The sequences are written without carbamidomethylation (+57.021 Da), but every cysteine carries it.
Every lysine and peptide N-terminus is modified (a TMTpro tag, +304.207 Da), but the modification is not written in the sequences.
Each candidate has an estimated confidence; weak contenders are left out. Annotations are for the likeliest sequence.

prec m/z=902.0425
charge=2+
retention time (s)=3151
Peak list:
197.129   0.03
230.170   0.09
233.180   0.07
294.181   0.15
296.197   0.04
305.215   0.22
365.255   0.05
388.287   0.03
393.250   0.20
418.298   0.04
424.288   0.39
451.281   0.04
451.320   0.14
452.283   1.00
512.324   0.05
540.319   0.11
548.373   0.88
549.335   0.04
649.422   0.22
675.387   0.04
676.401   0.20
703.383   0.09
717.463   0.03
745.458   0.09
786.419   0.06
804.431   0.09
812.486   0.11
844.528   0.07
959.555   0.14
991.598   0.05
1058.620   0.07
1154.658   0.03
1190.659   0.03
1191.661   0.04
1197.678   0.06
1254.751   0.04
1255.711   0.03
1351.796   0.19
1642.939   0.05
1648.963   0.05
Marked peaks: 451.320 (y1), 548.373 (y2), 649.422 (y3), 812.486 (y4), 959.555 (y5), 1058.620 (y6), 1254.751 (y8), 1351.796 (y9), 676.401 (y9++), 452.283 (b1), 549.335 (b2), 745.458 (b4), 844.528 (b5), 991.598 (b6), 1154.658 (b7), 1255.711 (b8), 424.288 (a1), 717.463 (a4), 197.129 (int PV), 294.181 (int PPV), 296.197 (int PVV), 393.250 (int PPVV), 540.319 (int PPVVF), 703.383 (int PPVVFY), 305.215 (tag ion)
First choice: FPPVVFYTPK
Estimated confidence: confident
Bond coverage: 8 of 9
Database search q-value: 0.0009
Taxon: Homo sapiens
Observed mass: 1802.070 Da
Residues the ladder does not order: P3-V4

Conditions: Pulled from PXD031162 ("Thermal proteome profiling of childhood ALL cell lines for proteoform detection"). Organism(s): Homo sapiens. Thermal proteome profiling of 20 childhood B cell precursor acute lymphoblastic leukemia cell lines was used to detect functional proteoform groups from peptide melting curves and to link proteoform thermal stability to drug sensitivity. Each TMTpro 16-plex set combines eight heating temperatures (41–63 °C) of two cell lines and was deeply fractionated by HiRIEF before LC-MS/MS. Recorded for this sample: material: cells; health: childhood B cell precursor acute lymphoblastic leukemia; extract: soluble protein after heat treatment; fraction: 56. Peptides were generated by digestion with trypsin. Instrument used: Q Exactive HF. Fragmentation used: HCD.